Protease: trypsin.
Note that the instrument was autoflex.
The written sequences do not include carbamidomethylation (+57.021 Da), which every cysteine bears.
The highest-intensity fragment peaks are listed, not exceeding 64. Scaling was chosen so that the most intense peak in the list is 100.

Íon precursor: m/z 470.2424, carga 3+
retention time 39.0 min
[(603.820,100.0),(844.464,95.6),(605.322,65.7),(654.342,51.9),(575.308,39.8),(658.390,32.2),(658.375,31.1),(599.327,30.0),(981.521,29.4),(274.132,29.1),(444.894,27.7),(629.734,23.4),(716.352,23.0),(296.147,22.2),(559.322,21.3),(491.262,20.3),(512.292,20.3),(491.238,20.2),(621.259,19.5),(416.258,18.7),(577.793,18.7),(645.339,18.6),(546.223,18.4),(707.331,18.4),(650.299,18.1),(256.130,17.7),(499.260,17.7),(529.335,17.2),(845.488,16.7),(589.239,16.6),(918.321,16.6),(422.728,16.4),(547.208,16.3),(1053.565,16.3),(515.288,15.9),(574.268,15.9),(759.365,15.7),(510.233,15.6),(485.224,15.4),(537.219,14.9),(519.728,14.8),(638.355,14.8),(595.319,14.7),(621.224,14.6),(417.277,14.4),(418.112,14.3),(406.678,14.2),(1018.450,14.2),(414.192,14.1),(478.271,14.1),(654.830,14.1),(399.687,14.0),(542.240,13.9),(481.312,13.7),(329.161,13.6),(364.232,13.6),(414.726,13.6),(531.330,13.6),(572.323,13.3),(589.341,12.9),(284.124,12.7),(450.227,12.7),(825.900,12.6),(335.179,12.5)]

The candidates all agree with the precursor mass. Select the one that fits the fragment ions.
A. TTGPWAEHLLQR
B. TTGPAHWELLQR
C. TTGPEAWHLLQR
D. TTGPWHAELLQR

TTGPAHWELLQR, choice B. A count of matched b and y ions gives 5 for A, 9 for B, 5 for C and 6 for D.

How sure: 99%
Peak annotations: 256.130 TGP internal, 274.132 b(6)-H2O^2+, 416.258 y(3), 422.728 y(6)^2+, 491.262 y(7)^2+, 529.335 y(4), 575.308 y(9)^2+, 603.820 y(10)^2+, 645.339 y(11)-H2O^2+, 654.342 y(11)^2+, 658.390 y(5), 844.464 y(6), 981.521 y(7)